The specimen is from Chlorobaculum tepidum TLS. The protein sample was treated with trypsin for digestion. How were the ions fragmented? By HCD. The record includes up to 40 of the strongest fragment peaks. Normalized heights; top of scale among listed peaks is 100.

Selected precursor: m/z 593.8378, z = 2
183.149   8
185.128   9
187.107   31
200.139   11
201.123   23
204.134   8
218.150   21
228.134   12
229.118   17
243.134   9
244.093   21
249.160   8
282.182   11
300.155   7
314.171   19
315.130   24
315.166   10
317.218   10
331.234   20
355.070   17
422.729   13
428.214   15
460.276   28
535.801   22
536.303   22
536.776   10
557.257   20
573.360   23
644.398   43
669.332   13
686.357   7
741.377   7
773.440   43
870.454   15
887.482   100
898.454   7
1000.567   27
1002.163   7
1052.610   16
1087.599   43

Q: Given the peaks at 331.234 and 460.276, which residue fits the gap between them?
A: The two peaks differ by 129.042; this matches glutamate (E), residue mass 129.043.

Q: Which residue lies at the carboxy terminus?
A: Lysine (K).

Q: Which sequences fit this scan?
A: VSINEAIEIAK - almost certain, 99%

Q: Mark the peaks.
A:
* 185.128 = internal-AI
* 187.107 = b2
* 200.139 = y2-H2O
* 201.123 = y2-NH3
* 218.150 = y2
* 228.134 = internal-IN
* 243.134 = internal-IE
* 244.093 = internal-NE
* 282.182 = b3-H2O
* 314.171 = internal-EAI
* 315.130 = internal-NEA
* 315.166 = internal-SIN
* 331.234 = y3
* 428.214 = internal-INEA
* 460.276 = y4
* 573.360 = y5
* 644.398 = y6
* 773.440 = y7
* 870.454 = y8-NH3
* 887.482 = y8
* 1000.567 = y9
* 1087.599 = y10